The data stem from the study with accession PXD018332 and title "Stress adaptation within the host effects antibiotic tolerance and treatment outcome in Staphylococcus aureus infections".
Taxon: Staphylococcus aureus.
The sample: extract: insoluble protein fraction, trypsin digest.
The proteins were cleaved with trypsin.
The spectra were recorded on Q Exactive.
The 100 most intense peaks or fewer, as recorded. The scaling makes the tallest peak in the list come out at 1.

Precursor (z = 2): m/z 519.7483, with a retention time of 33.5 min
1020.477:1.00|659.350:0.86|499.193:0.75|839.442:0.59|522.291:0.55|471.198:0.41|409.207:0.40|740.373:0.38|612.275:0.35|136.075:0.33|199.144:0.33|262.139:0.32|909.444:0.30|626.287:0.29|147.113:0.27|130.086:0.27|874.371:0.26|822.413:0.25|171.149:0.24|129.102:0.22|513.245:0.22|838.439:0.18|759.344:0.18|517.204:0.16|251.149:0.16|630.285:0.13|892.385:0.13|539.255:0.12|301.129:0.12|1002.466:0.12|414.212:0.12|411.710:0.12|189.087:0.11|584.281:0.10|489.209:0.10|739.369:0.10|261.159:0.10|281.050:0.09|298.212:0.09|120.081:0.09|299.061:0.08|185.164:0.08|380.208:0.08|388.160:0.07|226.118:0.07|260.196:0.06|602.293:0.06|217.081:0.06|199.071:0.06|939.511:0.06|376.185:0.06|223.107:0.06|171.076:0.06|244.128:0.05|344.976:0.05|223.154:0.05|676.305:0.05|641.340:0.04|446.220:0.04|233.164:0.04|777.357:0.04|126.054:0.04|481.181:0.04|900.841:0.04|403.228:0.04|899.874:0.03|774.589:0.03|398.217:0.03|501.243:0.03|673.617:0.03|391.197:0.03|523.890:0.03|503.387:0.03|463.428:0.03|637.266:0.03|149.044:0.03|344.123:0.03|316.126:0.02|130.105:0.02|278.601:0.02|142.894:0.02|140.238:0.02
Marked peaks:
y1: 147.113
y2: 262.139
y3: 409.207
y4: 522.291
y5: 659.350
y6: 822.413
y6 2+: 411.710
y7: 909.444
b2: 217.081
b4: 517.204
b5: 630.285
b6: 777.357
b7: 892.385
y1-H2O: 129.102
y1-NH3: 130.086
y2-H2O: 244.128
y3-H2O: 391.197
y5-H2O: 641.340
y7-H2O 2+: 446.220
b2-H2O: 199.071
b4-H2O: 499.193
b5-H2O: 612.275
b6-H2O: 759.344
b7-H2O: 874.371
a2: 189.087
a4: 489.209
a5: 602.293
internal-HL-CO: 223.154
internal-LF-CO: 233.164
internal-HL: 251.149
internal-LF: 261.159
internal-YH: 301.129
internal-LFD: 376.185
internal-SYH: 388.160
internal-HLF: 398.217
internal-YHL: 414.212
internal-SYHL: 501.243
internal-HLFD: 513.245
imm. F: 120.081
imm. Y: 136.075
y1-H2O iso1: 130.105
Peptide: ESYHLFDK
Probability: 0.99
PTMs: none | Calculated mass: 1037.4818 Da | Mass error: +0.2 ppm | Precursor neutral mass: 1037.482 Da | Order taken from the database: none